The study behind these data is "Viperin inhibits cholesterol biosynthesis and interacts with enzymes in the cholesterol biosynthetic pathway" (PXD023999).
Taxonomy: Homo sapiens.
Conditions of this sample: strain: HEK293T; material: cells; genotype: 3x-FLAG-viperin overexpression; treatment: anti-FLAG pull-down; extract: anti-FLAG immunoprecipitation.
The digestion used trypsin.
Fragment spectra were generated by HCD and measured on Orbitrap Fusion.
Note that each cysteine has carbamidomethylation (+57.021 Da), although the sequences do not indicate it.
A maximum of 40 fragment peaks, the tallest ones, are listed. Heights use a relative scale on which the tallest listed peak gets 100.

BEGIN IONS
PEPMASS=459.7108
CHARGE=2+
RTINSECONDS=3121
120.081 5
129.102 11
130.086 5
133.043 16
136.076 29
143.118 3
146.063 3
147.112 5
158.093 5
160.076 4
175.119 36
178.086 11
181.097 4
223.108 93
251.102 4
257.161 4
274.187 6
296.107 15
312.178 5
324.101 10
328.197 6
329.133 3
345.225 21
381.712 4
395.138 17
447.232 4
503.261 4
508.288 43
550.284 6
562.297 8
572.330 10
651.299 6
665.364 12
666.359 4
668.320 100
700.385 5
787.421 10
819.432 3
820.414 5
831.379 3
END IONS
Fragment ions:
175.119: y1 +R
274.187: y2 +V
345.225: y3 +A
508.288: y4 +Y
668.320: y5 +C
831.379: y6 +Y
251.102: b2 +SY
158.093: y1-NH3
257.161: y2-NH3
328.197: y3-NH3
651.299: y5-NH3
223.108: a2
296.107: int YC-CO
324.101: int YC
395.138: int CYA
133.043: immonium C(cam)
136.076: immonium Y
Likeliest peptide: SYCYAVR, almost certain, 99%
PTMs: only the fixed ones; Error: +0.6 ppm; Matched intensity: 75%; Cleavages seen: 6 of 6; Source protein: Lanosterol synthase (LSS, P48449); Neutral mass: 917.407 Da; Cleavage: one end was not made by the enzyme; Order not shown by the fragments: none